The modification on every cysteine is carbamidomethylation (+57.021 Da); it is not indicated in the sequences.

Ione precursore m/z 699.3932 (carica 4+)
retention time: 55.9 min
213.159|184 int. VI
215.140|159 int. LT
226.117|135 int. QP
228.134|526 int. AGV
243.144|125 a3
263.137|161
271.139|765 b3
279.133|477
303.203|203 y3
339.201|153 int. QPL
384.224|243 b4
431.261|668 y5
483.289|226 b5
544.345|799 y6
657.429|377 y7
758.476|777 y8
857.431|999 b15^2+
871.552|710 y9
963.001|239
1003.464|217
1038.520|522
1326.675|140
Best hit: GNVIVIDPADKHYYQPLLTLIGAGVK
Chance of being right: 0.90
Alternative assignments: nothing close
Chemical formula: C130H208N32O36 | Calculated monoisotopic mass: 2793.5429 Da | Precursor error: +0.3 ppm | Intensity explained: 80% | Bond coverage: 10 of 25 | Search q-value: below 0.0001 | Protein: Sulfide:quinone oxidoreductase, mitochondrial (NEZAVI_LOCUS10604, A0A9P0HGR7) | Protein positions: 54-79 | Organism: Nezara viridula

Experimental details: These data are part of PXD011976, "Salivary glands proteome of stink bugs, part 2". Material from Nezara viridula was analysed. Experimental condition: material: salivary glands; sex and stage: mature female; extract: soluble protein extract, trypsin digest. The proteins had been digested by trypsin. The experiment used Q Exactive Plus as its mass spectrometer.